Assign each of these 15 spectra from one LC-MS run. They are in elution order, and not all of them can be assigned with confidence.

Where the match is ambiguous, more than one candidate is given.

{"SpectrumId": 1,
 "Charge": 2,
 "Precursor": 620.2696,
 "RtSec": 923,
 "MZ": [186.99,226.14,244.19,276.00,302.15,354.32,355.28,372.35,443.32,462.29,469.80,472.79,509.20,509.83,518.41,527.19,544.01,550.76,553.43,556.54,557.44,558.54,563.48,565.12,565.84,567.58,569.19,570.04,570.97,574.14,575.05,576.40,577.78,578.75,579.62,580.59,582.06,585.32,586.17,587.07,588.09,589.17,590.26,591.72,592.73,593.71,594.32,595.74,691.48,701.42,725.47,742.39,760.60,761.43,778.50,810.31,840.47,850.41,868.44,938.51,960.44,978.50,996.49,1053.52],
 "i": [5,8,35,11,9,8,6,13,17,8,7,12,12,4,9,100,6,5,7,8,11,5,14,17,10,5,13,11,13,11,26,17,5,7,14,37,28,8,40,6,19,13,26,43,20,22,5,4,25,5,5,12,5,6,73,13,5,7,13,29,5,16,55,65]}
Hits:
  SVN[+0.9840]C[+57.0215]STM[+15.9949]AQPK, almost certain, 99%
Modified residues: deamidation on N3, carbamidomethylation on C4 and oxidation on M7; Intensity explained: 49%; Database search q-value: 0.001
Annotated peaks:
244.19 y2+
302.15 b3+
354.32 y3-H2O+
372.35 y3+
443.32 y4+
462.29 b4+
469.80 y8++
518.41 y9-H2O++
527.19 y9++
590.26 y5+
691.48 y6+
760.60 y7-H2O+
761.43 y7-NH3+
778.50 y7+
840.47 a8+
850.41 b8-H2O+
868.44 b8+
938.51 y8+
978.50 b9-H2O+
996.49 b9+
1053.52 y9+

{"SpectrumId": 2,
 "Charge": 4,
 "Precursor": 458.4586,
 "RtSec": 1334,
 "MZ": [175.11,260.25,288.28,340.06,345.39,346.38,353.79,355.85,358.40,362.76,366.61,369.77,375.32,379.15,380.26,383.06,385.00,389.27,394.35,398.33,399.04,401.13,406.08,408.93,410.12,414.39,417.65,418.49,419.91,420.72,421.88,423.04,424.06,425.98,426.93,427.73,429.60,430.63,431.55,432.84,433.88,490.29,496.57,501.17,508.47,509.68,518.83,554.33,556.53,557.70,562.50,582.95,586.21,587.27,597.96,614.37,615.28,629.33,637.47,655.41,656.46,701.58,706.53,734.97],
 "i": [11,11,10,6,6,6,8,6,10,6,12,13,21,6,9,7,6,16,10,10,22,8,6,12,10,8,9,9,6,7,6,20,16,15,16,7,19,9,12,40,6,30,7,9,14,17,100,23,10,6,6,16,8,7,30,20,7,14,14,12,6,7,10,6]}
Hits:
  KTDYESAGN[+0.9840]SATYHGTK, almost certain, 98%
Modified residues: deamidation on N9; Intensity explained: 34%; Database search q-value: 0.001
Annotated peaks:
362.76 b6++
398.33 b7++
426.93 b8++
432.84 y8++
490.29 y9++ or b4-H2O+
518.83 y10++
554.33 y11++ or b11-H2O++
597.96 y12++
637.47 b5+
706.53 y6+

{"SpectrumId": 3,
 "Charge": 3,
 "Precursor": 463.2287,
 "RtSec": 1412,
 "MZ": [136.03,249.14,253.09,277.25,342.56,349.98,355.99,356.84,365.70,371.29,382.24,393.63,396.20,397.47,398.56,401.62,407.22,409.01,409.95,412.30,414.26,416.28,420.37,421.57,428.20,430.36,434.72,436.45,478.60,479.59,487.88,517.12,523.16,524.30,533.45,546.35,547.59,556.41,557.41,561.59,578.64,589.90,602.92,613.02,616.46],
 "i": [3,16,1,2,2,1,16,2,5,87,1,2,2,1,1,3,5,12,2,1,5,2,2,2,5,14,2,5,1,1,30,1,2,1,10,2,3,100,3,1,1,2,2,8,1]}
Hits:
  YLHDES[+27.9949]GLNRR, more likely than not, 80%
Annotated peaks:
249.14 a2+
277.25 b2+
371.29 y9+++
396.20 b3-H2O+
409.01 y10+++
414.26 b3+
428.20 y3-NH3+
430.36 y7++
487.88 y8++
556.41 y9++
613.02 y10++

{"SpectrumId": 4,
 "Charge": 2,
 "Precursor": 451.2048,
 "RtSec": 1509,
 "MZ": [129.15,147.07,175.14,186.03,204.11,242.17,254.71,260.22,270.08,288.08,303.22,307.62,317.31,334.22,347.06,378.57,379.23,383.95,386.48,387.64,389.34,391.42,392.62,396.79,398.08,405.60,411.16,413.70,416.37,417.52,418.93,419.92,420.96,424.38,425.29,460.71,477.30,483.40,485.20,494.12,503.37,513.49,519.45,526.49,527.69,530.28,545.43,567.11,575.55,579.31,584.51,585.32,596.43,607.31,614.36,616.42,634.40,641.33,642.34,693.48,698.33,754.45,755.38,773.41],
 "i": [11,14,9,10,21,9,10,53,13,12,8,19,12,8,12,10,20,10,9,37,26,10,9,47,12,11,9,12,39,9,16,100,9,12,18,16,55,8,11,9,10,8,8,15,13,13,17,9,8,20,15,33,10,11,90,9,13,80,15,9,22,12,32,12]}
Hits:
  [+27.9949]-VC[+57.0215]HC[+57.0215]LGK, highly likely, 85%
Modified residues: formylation on the N-terminus, carbamidomethylation on C2 and carbamidomethylation on C4; Intensity explained: 34%; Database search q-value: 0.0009
Annotated peaks:
129.15 y1-H2O+
147.07 y1+
204.11 y2+
260.22 a2+
270.08 b2-H2O+
288.08 b2+
317.31 y3+
387.64 y6++
425.29 b3+
477.30 y4+
585.32 b4+
614.36 y5+
698.33 b5+
755.38 b6+

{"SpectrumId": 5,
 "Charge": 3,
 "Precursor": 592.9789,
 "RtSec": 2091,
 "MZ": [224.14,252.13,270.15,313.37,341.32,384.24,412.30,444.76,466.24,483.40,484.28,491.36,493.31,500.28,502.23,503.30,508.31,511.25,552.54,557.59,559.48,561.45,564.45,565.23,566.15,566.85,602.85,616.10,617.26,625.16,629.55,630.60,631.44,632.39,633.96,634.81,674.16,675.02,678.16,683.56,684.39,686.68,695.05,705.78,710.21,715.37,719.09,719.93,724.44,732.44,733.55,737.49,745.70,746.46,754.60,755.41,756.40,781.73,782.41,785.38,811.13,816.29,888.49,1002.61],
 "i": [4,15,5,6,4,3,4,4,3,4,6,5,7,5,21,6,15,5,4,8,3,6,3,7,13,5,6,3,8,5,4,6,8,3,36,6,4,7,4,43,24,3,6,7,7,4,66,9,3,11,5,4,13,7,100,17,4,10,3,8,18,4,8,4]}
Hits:
  K[+27.9949]LAAVTYNGVDNNKNK, about even, 60%
  [+27.9949]-KLAAVTYNGVDNNKNK, less likely, 30%
Positional isomers that this scan does not fully resolve.
Annotated peaks under the best match:
252.13 b2-H2O+ or y4++
270.15 b2+
341.32 b3+
412.30 b4+
444.76 y8++
502.23 y9++
511.25 b5+
617.26 y5+
633.96 y11++
683.56 y12++
695.05 b13++
719.09 y13++
732.44 y6+
733.55 y6+ isotope
754.60 y14++
811.13 y15++
888.49 y8+
1002.61 y9+

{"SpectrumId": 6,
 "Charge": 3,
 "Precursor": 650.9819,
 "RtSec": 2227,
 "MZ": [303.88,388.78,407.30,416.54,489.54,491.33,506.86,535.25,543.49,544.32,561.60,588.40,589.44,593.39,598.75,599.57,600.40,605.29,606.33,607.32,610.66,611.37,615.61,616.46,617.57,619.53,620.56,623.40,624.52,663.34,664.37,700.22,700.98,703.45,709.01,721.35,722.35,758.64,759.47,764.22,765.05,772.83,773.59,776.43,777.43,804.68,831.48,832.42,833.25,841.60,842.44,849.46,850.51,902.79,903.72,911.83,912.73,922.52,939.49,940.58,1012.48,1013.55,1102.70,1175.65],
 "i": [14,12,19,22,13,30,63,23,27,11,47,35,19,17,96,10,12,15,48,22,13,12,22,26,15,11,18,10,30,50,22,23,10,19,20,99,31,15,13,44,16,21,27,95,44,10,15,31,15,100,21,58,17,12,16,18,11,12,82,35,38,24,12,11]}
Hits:
  [+27.9949]-LQHQQLYYQDDSTRK, more likely than not, 80%
Annotated peaks:
303.88 y5++
388.78 b6++
407.30 b3+
491.33 y4+
506.86 y8++
535.25 b4+
561.60 y13+++
588.40 y9++
606.33 y5+
607.32 y5+ isotope
663.34 b5+
664.37 b5+ isotope
709.01 y11++
721.35 y6+
722.35 y6+ isotope
772.83 y12++
776.43 b6+
777.43 b6+ isotope
841.60 y13++
849.46 y7+
850.51 y7+ isotope
902.79 b14++
939.49 b7+
940.58 b7+ isotope
1012.48 y8+
1013.55 y8+ isotope
1175.65 y9+

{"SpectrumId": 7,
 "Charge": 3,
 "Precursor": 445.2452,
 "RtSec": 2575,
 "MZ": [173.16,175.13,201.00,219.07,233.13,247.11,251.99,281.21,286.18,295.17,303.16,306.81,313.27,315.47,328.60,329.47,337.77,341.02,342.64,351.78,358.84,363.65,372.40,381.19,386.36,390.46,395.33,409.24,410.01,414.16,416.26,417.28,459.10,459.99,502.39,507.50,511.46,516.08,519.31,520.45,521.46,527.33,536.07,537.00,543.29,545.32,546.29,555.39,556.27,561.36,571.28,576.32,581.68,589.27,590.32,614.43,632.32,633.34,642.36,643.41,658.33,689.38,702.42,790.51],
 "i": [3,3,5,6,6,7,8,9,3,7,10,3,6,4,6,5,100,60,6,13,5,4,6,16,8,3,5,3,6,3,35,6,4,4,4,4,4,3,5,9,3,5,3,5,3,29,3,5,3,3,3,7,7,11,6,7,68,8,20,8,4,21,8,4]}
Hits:
  [+27.9949]-RKEFLSELQR, about even, 55%
  RK[+27.9949]EFLSELQR, less likely, 10%
Positional isomers that this scan does not fully resolve.
Annotated peaks under the best match:
175.13 y1+
303.16 y2+
313.27 b2+
351.78 b5++
416.26 y3+
417.28 y3+ isotope
527.33 y4-H2O+
545.32 y4+
546.29 y4+ isotope
589.27 b4+
632.32 y5+
633.34 y5+ isotope
702.42 b5+

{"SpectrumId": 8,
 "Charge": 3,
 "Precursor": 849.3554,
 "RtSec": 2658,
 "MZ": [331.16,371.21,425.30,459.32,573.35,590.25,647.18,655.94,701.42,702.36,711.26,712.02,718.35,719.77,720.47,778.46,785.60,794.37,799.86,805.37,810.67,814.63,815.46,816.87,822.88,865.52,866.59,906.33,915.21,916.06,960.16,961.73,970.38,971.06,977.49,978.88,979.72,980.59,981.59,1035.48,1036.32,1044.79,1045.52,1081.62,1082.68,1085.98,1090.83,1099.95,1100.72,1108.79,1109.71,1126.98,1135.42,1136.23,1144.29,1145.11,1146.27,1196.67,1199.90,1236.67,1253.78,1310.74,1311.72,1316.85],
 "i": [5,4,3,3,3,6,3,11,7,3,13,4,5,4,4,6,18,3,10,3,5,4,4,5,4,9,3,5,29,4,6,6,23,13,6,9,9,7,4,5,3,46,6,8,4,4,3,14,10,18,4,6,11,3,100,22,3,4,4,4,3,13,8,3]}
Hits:
  MQAQMQMQMQGGDTDSS[+27.9949]TLGHHV, about even, 45%
  MQAQMQMQMQGGDTDSST[+27.9949]LGHHV, less likely, 35%
  MQAQMQMQMQGGDTDS[+27.9949]STLGHHV, less likely, 10%
Positional isomers that this scan does not fully resolve.
Annotated peaks under the best match:
331.16 b3+
459.32 b4+
573.35 b5-NH3+
655.94 y13++
701.42 b6-NH3+
702.36 b6-NH3+ isotope
718.35 b6+
778.46 y7+
785.60 y15++
865.52 y8+
866.59 y8+ isotope
915.21 y17++
977.49 b8+
978.88 y18++
1044.79 y19++
1081.62 y10+
1082.68 y10+ isotope
1108.79 y20++
1144.29 y21++
1196.67 y11+
1236.67 b10+
1253.78 y12+
1310.74 y13+
1311.72 y13+ isotope

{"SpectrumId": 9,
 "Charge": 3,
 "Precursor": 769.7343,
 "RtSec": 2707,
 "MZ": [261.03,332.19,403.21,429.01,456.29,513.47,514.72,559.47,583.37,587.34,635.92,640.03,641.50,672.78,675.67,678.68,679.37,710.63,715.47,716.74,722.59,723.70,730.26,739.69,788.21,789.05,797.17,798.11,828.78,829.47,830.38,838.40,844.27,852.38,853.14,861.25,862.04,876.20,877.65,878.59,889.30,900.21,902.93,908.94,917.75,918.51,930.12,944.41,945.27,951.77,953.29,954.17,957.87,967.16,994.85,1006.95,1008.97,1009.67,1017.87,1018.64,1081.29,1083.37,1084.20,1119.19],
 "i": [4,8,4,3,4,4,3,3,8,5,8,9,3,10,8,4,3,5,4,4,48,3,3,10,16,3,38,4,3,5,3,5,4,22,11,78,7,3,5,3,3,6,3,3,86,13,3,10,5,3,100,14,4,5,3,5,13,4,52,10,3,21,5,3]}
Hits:
  AAMEALQS[+27.9949]QALHATSQQPLRK, highly likely, 90%
Modified residues: formylation on S8; Intensity explained: 71%; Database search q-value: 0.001
Annotated peaks:
403.21 b4+
513.47 y4+
583.37 y10++
587.34 b6+
640.03 y11++
641.50 y5+
715.47 b7+
722.59 y19+++
739.69 y13++
788.21 y14-H2O++
797.17 y14++
852.38 y15-H2O++ or y15-NH3++
861.25 y15++
917.75 y16++
944.41 y17-H2O++ or y17-NH3++
953.29 y17++
1008.97 y18-H2O++ or y18-NH3++
1017.87 y18++
1081.29 b20++
1083.37 y19++

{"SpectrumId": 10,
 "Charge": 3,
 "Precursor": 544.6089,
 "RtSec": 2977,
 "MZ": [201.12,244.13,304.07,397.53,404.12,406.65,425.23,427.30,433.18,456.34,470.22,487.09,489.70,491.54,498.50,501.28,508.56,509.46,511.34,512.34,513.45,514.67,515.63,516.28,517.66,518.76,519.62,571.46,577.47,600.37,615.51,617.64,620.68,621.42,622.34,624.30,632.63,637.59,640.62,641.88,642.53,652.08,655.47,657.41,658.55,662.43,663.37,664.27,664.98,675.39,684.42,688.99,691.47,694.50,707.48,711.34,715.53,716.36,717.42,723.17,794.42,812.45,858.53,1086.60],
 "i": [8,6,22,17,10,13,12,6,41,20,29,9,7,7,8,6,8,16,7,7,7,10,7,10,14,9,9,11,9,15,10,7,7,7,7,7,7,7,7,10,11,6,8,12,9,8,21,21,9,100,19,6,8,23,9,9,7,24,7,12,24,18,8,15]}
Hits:
  TVQIEAST[+27.9949]VEIEER, more likely than not, 65%
  TVQIEAS[+27.9949]TVEIEER, less likely, 20%
Positional isomers that this scan does not fully resolve.
Annotated peaks under the best match:
201.12 b2+
304.07 y2+
425.23 b4-NH3+
433.18 y3+
571.46 b5+
600.37 b11++
624.30 b6-H2O+
642.53 b6+
657.41 y5-H2O+
664.98 b12++
675.39 y5+
716.36 y12++
858.53 b8+
1086.60 b10+

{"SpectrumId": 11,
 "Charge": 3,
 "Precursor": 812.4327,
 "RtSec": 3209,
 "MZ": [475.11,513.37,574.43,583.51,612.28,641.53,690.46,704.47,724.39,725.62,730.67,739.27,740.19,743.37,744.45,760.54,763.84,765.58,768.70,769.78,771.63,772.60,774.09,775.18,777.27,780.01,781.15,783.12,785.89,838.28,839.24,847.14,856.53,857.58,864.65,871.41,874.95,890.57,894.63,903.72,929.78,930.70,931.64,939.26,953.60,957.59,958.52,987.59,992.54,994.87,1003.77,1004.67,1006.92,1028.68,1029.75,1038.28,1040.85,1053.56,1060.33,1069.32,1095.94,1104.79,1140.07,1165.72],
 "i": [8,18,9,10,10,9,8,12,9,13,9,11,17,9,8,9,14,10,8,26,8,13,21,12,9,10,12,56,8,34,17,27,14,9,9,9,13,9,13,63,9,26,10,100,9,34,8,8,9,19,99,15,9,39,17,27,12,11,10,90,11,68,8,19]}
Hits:
  [+27.9949]-KAAMEALQSQALHATSQQPLRK, about even, 60%
  K[+27.9949]AAMEALQSQALHATSQQPLRK, less likely, 30%
Positional isomers that this scan does not fully resolve.
Annotated peaks under the best match:
513.37 y4+
583.51 y10++
641.53 y5+
704.47 b13++
743.37 b7+
783.12 y14++
847.14 y15++
856.53 y7+
857.58 y7+ isotope
871.41 b8+
903.72 y16++
939.26 y17++
957.59 y8+
958.52 b9+
1003.77 y18++
1028.68 y9+
1029.75 y9+ isotope
1069.32 y19++
1104.79 y20++
1140.07 y21++
1165.72 y10+

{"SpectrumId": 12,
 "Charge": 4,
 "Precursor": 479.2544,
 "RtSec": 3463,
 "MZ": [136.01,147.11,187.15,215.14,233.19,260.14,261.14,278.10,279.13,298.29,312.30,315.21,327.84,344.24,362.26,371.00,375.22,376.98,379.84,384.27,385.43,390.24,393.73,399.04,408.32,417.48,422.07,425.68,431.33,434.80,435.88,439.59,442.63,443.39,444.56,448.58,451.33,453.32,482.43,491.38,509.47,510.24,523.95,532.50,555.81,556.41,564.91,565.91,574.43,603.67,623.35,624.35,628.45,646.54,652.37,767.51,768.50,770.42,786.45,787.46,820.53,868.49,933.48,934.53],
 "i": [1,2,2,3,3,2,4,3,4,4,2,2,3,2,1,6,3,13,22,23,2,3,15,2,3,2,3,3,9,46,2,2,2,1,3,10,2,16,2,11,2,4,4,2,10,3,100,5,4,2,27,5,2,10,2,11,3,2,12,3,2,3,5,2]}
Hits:
  IHVC[+57.0215]LYFITPTGHS[+27.9949]LK, highly likely, 85%
Modified residues: carbamidomethylation on C4 and formylation on S14; Intensity explained: 68%; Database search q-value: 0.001
Annotated peaks:
233.19 b2-H2O+
375.22 y3+
376.98 y10+++
384.27 y7++
393.73 b6++
431.33 y11+++
434.80 y8++
491.38 y9++
510.24 b4+
523.95 b8++
564.91 y10++
574.43 b9++
623.35 b5+
624.35 b5+ isotope
646.54 y11++
767.51 y7+
768.50 y7+ isotope
786.45 b6+
787.46 b6+ isotope
868.49 y8+
933.48 b7+
934.53 b7+ isotope

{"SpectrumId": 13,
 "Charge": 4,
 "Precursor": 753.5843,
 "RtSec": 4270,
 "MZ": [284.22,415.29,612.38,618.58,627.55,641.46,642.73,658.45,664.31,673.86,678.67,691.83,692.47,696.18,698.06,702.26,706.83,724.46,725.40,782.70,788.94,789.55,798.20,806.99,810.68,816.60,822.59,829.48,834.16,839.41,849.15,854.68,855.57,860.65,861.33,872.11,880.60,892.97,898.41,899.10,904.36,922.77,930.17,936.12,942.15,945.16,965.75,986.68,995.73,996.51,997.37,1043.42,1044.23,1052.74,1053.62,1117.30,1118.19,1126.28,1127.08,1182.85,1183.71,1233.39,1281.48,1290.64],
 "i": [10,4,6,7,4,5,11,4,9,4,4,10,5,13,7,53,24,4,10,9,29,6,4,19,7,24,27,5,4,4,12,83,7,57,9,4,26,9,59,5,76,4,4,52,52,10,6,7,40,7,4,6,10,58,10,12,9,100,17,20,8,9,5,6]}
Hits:
  STLMNTLFNTT[+27.9949]FETEEASHHEEC[+57.0215]VR, about even, 45%
  STLMNTLFNT[+27.9949]TFETEEASHHEEC[+57.0215]VR, less likely, 25%
  STLMNT[+27.9949]LFNTTFETEEASHHEEC[+57.0215]VR, less likely, 10%
Positional isomers that this scan does not fully resolve.
Annotated peaks under the best match:
284.22 b3-H2O+
664.31 y16+++
702.26 y17+++
788.94 y19+++
806.99 y13++
822.59 y20+++
829.48 y6+
860.65 y21+++
880.60 y14++
904.36 y22+++
942.15 y23+++
945.16 y15++
995.73 y16++
1043.42 y17-H2O++
1052.74 y17++
1126.28 y18++
1182.85 y19++
1233.39 y20++

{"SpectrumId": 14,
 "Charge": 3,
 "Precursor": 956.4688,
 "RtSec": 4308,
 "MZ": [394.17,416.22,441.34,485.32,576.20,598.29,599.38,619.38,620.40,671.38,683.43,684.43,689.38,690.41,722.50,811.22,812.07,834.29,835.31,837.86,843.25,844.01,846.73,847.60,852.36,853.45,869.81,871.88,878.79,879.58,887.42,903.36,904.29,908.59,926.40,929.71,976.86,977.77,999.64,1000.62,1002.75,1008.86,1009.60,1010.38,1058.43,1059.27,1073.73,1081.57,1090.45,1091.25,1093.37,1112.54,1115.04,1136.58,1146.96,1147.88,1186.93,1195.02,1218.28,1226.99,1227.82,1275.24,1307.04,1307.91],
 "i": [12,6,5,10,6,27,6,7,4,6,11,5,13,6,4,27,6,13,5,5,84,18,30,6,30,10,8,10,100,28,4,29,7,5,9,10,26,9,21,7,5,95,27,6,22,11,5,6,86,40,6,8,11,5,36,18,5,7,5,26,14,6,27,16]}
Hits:
  [+27.9949]-VQC[+57.0215]C[+57.0215]LYFIAPSGHGLKPLDIEFM[+15.9949]K, highly likely, 90%
Modified residues: formylation on the N-terminus, carbamidomethylation on C3, carbamidomethylation on C4 and oxidation on M23; Intensity explained: 55%; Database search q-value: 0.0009
Annotated peaks:
416.22 b3+
441.34 y3+
576.20 b4+
671.38 b5-H2O+
683.43 y5+
684.43 y5+ isotope
689.38 b5+
690.41 b5+ isotope
722.50 y12++
843.25 y15++
852.36 b6+
853.45 b6+ isotope
869.81 y16-H2O++
871.88 y22+++
878.79 y16++
926.40 y17-H2O++
999.64 b7+
1000.62 b7+ isotope
1008.86 y18++ or y8+
1090.45 y19++
1093.37 b19++
1112.54 b8+
1146.96 y20++
1226.99 y21++
1307.04 y11+ or y22++

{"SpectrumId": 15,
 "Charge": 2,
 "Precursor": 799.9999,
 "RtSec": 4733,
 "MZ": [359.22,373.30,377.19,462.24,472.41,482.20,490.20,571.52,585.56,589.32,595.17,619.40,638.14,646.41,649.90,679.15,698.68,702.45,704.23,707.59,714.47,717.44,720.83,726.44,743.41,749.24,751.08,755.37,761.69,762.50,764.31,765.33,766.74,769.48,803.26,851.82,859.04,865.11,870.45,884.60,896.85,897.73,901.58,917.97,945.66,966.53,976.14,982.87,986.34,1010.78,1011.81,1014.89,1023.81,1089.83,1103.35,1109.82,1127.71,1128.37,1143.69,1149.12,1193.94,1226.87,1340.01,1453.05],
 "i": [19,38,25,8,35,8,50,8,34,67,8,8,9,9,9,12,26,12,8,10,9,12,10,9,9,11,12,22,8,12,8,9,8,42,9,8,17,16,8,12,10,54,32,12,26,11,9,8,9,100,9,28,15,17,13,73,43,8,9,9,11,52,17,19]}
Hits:
  [+27.9949]-FSNLVLQALLVLLK, more likely than not, 75%
  FS[+27.9949]NLVLQALLVLLK, less likely, 10%
Positional isomers that this scan does not fully resolve.
Annotated peaks under the best match:
359.22 b3-H2O+
373.30 y3+
377.19 b3+
462.24 a4+
472.41 y4+
490.20 b4+
571.52 b5-H2O+
585.56 y5+
589.32 b5+
698.68 y6+
702.45 b6+
769.48 y7+
884.60 b8-NH3+
897.73 y8+
901.58 b8+
1010.78 y9+
1011.81 y9+ isotope
1109.82 y10+
1127.71 b10+
1226.87 b11+
1340.01 b12+
1453.05 b13+

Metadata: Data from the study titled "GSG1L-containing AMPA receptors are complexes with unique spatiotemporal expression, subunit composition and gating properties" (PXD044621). Sample organism: Rattus norvegicus. Conditions of this sample: material: brain membranes; extract: affinity purified protein complexes, in-gel tryptic digest. Digested with trypsin. Which instrument? LTQ Orbitrap Elite. Low-resolution MS/MS; allow 0.5 m/z on fragment masses.